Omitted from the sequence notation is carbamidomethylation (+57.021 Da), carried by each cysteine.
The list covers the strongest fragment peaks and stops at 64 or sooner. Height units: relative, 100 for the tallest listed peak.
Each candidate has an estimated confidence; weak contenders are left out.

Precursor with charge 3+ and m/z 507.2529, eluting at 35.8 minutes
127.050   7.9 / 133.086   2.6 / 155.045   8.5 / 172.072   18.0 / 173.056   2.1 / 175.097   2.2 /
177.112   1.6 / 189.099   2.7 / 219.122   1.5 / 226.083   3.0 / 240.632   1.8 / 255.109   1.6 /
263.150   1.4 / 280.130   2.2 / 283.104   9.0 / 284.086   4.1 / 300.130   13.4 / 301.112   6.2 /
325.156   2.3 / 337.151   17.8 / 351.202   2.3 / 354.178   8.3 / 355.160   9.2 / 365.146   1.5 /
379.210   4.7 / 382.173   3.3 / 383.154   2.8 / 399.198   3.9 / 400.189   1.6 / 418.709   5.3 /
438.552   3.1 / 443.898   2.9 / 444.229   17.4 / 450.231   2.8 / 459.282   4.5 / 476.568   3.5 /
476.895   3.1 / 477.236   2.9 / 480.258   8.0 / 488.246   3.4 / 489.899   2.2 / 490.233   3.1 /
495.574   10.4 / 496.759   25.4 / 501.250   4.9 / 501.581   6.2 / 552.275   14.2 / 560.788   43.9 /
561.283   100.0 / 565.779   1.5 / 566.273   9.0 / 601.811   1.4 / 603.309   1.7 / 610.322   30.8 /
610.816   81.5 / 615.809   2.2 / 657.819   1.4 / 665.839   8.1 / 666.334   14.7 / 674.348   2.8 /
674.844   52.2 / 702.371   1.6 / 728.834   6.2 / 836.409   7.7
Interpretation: GNQVERPQMTFGR
Assignment confidence: 65%
Close rivals: GNQVQ(+0.98)RPQMTFGR (20%); something unlisted (15%)
Labelled peaks under the best match: 561.283 -> y9++ | 610.816 -> y10++ | 674.844 -> y11++ | 496.759 -> y8++ | 172.072 -> b2 | 666.334 -> b6-H2O | 552.275 -> y9-H2O++ | 300.130 -> b3 | 283.104 -> b3-NH3 | 155.045 -> b2-NH3 | 665.839 -> y11-H2O++ | 480.258 -> y4 | 836.409 -> y7 | 501.581 -> precursor-NH3+++ | 418.709 -> y7++ | 501.250 -> precursor-H2O+++ | 379.210 -> y3 | 399.198 -> b4 | 488.246 -> y8-NH3++ | 382.173 -> b4-NH3 | 450.231 -> y11+++ | 240.632 -> y4++ | 601.811 -> y10-H2O++

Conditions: The sample derives from Homo sapiens. Digestion of the proteins employed trypsin. Fragment ions were generated by HCD.